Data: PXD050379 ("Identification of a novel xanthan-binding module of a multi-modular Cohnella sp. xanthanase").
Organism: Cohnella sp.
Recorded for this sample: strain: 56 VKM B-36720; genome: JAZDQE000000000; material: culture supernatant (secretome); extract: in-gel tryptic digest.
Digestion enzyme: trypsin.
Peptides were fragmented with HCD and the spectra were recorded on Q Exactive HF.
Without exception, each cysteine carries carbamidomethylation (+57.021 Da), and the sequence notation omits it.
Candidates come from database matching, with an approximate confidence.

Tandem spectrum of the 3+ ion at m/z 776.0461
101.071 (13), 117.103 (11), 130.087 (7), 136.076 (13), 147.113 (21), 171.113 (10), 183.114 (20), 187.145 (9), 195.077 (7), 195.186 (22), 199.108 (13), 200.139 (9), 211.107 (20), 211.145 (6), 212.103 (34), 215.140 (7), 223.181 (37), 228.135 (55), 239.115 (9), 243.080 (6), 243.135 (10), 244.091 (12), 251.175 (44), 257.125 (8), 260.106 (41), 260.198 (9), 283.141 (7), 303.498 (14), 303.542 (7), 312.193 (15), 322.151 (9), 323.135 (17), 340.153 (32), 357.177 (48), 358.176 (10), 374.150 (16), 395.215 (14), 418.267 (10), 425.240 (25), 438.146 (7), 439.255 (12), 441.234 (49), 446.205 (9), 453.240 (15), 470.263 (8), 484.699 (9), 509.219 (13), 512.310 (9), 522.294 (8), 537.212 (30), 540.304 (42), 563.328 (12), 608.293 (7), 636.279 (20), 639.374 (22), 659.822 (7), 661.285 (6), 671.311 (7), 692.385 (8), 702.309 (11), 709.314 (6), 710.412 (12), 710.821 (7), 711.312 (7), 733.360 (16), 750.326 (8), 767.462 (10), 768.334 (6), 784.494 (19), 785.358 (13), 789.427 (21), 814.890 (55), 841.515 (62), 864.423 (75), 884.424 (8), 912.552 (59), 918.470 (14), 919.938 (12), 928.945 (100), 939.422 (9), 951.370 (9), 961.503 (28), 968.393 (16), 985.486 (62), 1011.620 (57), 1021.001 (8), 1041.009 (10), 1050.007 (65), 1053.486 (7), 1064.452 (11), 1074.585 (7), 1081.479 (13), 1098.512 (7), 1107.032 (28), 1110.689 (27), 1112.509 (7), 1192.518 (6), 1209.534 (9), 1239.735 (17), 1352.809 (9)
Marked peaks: Imm-Y = 136.076, a2 = 200.139, b2-NH3 = 211.107, b2 = 228.135, b3-NH3 = 340.153, b3 = 357.177, y7^2 = 395.215, b4-NH3 = 453.240, b4 = 470.263, y5 = 563.328, y11^2 = 659.822, y12^2 = 733.360, y7 = 789.427, y13^2 = 814.890, y14^2 = 864.423, y8 = 918.470, y15-H2O^2 = 919.938, y15^2 = 928.945, y16^2 = 985.486, y17-H2O^2 = 1041.009, y17^2 = 1050.007, y18-NH3^2 = 1098.512, y18^2 = 1107.032
Peptide: LNELEVYFREDEPELAGFR, probability 0.90
Modifications: none
Molecular formula: C105H156N26O34
Theoretical neutral mass: 2325.1277 Da
Explained intensity: 37%
Backbone bonds with an ion: 11 of 18
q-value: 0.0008
Protein: Gfo/Idh/MocA family oxidoreductase (KB449_19400, A0ABT6TK90)
Position in protein: 282-300
Measured neutral mass: 2325.116 Da
Stretches of unproven order: R9-D11, P13-E14, L15-R19
Probably mixed in: TPLEVVAGPLGVTGLK (2+, m/z 775.96): y1 = 147.113, b2 = 199.108, y2 = 260.198, b3 = 312.193, y4 = 418.267, b4 = 441.234, b5 = 540.304, b6 = 639.374, b7 = 710.412, y8 = 784.494, y9 = 841.515, y10 = 912.552, y11 = 1011.620, y12 = 1110.689, y13 = 1239.735, y14 = 1352.809